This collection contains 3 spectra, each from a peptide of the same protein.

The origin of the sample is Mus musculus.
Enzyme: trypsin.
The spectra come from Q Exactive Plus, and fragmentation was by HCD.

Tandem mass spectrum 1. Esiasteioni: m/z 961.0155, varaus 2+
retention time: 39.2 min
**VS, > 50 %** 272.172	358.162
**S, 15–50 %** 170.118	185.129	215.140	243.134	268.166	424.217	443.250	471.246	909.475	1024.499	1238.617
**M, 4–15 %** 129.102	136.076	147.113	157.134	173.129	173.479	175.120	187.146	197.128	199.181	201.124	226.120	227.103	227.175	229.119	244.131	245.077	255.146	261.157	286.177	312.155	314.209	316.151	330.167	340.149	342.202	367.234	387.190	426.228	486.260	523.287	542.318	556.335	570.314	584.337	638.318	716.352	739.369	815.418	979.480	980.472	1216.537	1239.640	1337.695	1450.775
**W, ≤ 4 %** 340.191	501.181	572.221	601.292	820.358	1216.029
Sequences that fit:
1. LEDLIVK(hib)DGLTDVYNK, 90%
What each peak is:
m/z 358.16: b3
m/z 471.25: b4
m/z 243.13: b2
m/z 443.25: a4
m/z 909.48: y8
m/z 424.22: y3
m/z 1024.50: y9
m/z 1238.62: y10
m/z 215.14: a2
m/z 1337.70: y11
m/z 261.16: y2
m/z 342.20: internal-DLI
m/z 523.29: y4
m/z 229.12: internal-DL
m/z 739.37: y6
m/z 201.12: internal-DL-CO
m/z 638.32: y5
m/z 129.10: y1-H2O
m/z 387.19: internal-K(hib)DG
m/z 245.08: internal-ED
m/z 330.17: a3
m/z 556.34: a5
m/z 227.18: internal-LI
m/z 136.08: immonium Y
m/z 147.11: y1
m/z 1450.78: y12
m/z 314.21: internal-VK(hib)
m/z 584.34: b5
m/z 316.15: internal-TDV
m/z 340.15: b3-H2O
m/z 244.13: y2-NH3
m/z 199.18: internal-LI-CO
m/z 486.26: internal-VK(hib)DG
m/z 542.32: internal-IVK(hib)D

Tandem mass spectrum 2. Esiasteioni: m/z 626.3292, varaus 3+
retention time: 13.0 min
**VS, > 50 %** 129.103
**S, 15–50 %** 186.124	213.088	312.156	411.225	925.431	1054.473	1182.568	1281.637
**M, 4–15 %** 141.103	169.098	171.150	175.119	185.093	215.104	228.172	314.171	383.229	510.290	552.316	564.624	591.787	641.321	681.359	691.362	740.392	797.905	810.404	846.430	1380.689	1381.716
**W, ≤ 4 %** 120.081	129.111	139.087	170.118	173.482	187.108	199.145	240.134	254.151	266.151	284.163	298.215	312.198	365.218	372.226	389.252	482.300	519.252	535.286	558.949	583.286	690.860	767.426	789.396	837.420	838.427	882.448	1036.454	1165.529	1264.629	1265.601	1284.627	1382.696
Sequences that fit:
1. GKPDVVVKEDEEYK(hib)R, 90%
What each peak is:
m/z 312.16: internal-PDV
m/z 213.09: internal-PD
m/z 1182.57: y8
m/z 1054.47: y7
m/z 1281.64: y9
m/z 411.23: internal-PDVV
m/z 186.12: b2
m/z 925.43: y6
m/z 846.43: y13 2+
m/z 810.40: y5
m/z 591.79: y8 2+
m/z 552.32: y3
m/z 169.10: b2-NH3
m/z 681.36: y4
m/z 740.39: y11 2+
m/z 797.91: y12 2+
m/z 641.32: y9 2+
m/z 175.12: y1
m/z 314.17: internal-DVV
m/z 185.09: internal-PD-CO
m/z 171.15: internal-VV-CO
m/z 564.62: y13 3+
m/z 510.29: internal-PDVVV
m/z 228.17: internal-VK
m/z 215.10: internal-DV
m/z 691.36: y10 2+ 13C
m/z 1036.45: y7-H2O
m/z 199.15: internal-VV
m/z 690.86: y10 2+
m/z 389.25: y2
m/z 187.11: internal-DV-CO
m/z 298.22: internal-VVV
m/z 789.40: y12-NH3 2+
m/z 240.13: b5-H2O 2+
m/z 266.15: b3-NH3
m/z 535.29: y3-NH3
m/z 837.42: y13-H2O 2+
m/z 372.23: y2-NH3

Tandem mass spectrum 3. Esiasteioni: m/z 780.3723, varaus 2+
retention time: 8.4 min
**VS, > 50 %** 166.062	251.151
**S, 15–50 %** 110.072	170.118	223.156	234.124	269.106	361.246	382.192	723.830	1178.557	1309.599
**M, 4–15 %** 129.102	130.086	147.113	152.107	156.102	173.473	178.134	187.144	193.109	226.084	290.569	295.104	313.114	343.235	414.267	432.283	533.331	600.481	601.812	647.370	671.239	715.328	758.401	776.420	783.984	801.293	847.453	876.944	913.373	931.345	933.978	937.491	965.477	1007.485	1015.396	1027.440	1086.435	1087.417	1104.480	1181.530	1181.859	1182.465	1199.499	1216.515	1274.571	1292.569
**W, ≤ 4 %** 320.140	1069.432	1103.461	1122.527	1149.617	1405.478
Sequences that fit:
1. IHMGNC(cam)AENTAK(hib)K, 90%
What each peak is:
m/z 251.15: b2
m/z 361.25: y2
m/z 110.07: immonium H
m/z 1309.60: y11
m/z 223.16: a2
m/z 382.19: b3
m/z 1178.56: y10
m/z 723.83: y12 2+
m/z 269.11: internal-HM
m/z 147.11: y1
m/z 1199.50: b11
m/z 129.10: y1-H2O
m/z 432.28: y3
m/z 847.45: y7
m/z 130.09: y1-NH3
m/z 647.37: y5
m/z 533.33: y4
m/z 343.24: y2-H2O
m/z 913.37: b8
m/z 1292.57: y11-NH3
m/z 1182.47: b11-NH3
m/z 758.40: y6-H2O
m/z 776.42: y6
m/z 1007.49: y8

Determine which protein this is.
Acetyl-CoA acetyltransferase, mitochondrial (Acat1, Q8QZT1).

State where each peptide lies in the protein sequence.
LEDLIVKDGLTDVYNK (172-187), IHMGNCAENTAKK (188-200), GKPDVVVKEDEEYKR (241-255).

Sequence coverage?
10% (44 of 424 residues).